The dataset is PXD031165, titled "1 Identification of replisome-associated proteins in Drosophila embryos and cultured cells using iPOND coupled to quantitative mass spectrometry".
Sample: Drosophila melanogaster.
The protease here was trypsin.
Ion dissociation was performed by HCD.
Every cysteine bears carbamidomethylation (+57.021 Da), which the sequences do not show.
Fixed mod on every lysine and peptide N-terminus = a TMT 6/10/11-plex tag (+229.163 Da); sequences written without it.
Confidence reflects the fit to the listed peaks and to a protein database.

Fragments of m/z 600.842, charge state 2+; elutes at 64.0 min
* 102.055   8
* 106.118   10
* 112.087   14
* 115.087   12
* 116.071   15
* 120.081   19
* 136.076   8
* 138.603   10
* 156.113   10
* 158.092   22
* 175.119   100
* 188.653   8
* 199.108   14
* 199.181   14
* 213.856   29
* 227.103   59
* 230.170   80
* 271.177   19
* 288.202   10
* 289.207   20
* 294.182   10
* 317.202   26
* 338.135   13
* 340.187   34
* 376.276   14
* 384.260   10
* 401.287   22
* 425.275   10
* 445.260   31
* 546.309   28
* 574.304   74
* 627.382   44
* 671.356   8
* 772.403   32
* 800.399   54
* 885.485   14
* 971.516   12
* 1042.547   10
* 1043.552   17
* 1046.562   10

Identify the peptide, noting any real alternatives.
SQEPEILR - confident, 99%

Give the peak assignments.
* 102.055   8 imm E
* 106.118   10 ?
* 112.087   14 imm R-NH3
* 115.087   12 ?
* 116.071   15 ?
* 120.081   19 ?
* 136.076   8 ?
* 138.603   10 ?
* 156.113   10 ?
* 158.092   22 y1-NH3
* 175.119   100 y1
* 188.653   8 ?
* 199.108   14 int(EP-CO)
* 199.181   14 ?
* 213.856   29 ?
* 227.103   59 int(EP)
* 230.170   80 intact tag
* 271.177   19 y2-NH3
* 288.202   10 y2
* 289.207   20 a1
* 294.182   10 ?
* 317.202   26 b1
* 338.135   13 ?
* 340.187   34 int(PEI)
* 376.276   14 ?
* 384.260   10 y3-NH3
* 401.287   22 y3
* 425.275   10 ?
* 445.260   31 b2
* 546.309   28 a3
* 574.304   74 b3
* 627.382   44 y5
* 671.356   8 b4
* 772.403   32 a5
* 800.399   54 b5
* 885.485   14 ?
* 971.516   12 ?
* 1042.547   10 ?
* 1043.552   17 ?
* 1046.562   10 ?